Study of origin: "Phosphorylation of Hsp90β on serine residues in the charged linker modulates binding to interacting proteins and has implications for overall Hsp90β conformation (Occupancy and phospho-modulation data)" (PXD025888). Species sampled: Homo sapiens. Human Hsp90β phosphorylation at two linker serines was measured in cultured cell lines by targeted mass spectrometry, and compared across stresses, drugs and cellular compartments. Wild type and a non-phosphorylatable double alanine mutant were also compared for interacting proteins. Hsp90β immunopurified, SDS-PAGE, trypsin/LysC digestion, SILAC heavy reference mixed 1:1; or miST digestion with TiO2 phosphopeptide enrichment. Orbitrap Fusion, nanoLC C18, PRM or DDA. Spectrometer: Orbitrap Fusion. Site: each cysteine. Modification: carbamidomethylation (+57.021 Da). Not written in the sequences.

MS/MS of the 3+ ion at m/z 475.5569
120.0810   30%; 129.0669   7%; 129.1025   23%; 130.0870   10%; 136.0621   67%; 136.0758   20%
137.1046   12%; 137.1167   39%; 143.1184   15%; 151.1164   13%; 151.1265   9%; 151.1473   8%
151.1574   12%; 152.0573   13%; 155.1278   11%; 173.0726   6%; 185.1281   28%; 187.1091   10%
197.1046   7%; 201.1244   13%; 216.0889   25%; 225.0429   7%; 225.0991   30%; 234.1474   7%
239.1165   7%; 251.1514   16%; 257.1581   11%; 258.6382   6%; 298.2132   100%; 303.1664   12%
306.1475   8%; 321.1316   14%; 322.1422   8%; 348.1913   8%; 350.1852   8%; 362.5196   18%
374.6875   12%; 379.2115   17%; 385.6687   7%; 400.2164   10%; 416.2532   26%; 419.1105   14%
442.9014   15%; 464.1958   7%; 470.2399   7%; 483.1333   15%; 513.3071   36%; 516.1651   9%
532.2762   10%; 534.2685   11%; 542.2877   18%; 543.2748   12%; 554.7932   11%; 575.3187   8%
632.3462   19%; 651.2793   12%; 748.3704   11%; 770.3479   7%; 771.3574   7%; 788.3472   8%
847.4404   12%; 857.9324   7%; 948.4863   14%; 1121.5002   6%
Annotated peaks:
- 185.13: y1 +R(+10)
- 298.21: y2 +I
- 542.29: y4 +ED
- 129.07: b2 +GA
- 379.21: b4 +LH
- 748.37: y6-H3PO4
- 374.69: y6-H3PO4++
- 847.44: y7-H3PO4
- 948.49: y8-H3PO4
- 543.27: y9-H3PO4++
- 442.90: precursor-H3PO4+++
Best match: GALHTVS(ph)HEDIR(+10)
Assignment confidence: 0.99
Also possible: none
Modified residues: phosphorylation on S7 and a heavy SILAC label on R12
Matched intensity: 25%
Cleavages seen: 5 of 11
From protein: Liprin-alpha-1 (PPFIA1, Q13136)
Species: Homo sapiens
Precursor neutral mass: 1423.649 Da
Residues the ladder does not order: G1-A2, L3-H4, T5-H8, E9-D10